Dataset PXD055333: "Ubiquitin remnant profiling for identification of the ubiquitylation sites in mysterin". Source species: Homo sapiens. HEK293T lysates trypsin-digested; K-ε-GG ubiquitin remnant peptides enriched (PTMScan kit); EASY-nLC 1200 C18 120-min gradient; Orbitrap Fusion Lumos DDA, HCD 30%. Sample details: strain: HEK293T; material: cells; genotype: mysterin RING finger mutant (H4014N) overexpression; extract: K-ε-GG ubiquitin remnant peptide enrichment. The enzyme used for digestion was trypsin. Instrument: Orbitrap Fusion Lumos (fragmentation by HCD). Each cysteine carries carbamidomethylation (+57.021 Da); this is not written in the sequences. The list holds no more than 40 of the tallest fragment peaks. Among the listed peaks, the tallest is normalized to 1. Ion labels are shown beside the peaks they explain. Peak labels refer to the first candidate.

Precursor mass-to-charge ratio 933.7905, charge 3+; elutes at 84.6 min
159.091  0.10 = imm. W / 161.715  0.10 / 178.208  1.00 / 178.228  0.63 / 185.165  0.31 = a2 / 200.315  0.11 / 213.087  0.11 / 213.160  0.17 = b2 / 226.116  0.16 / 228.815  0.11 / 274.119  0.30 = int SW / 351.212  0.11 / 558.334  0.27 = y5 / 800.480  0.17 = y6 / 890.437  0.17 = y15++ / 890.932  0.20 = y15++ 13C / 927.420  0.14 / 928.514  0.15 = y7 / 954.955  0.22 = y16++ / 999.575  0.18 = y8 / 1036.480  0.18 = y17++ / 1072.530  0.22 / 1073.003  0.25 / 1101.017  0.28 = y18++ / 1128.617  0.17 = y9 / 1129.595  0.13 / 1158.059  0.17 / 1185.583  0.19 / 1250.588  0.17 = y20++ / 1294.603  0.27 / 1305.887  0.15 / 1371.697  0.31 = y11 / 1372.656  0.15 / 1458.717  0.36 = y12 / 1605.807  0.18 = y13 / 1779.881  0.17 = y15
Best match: IVSWLEYESSFSNEEAQK(+114.04)AQALR
Confidence in the match: high
Other possibilities: nothing close
Modified residues: a diglycine remnant of ubiquitin on K18
Molecular formula: C123H187N33O42
Monoisotopic mass: 2798.3511 Da
Mass error: -0.5 ppm
Share of listed intensity explained: 50%
Protein match: Peptidyl-prolyl cis-trans isomerase FKBP4 (FKBP4, Q02790)
Organism: Homo sapiens
Observed mass: 2798.350 Da
Stretches of unproven order: I1-V2, W4-L5, N13-E14, A19-R23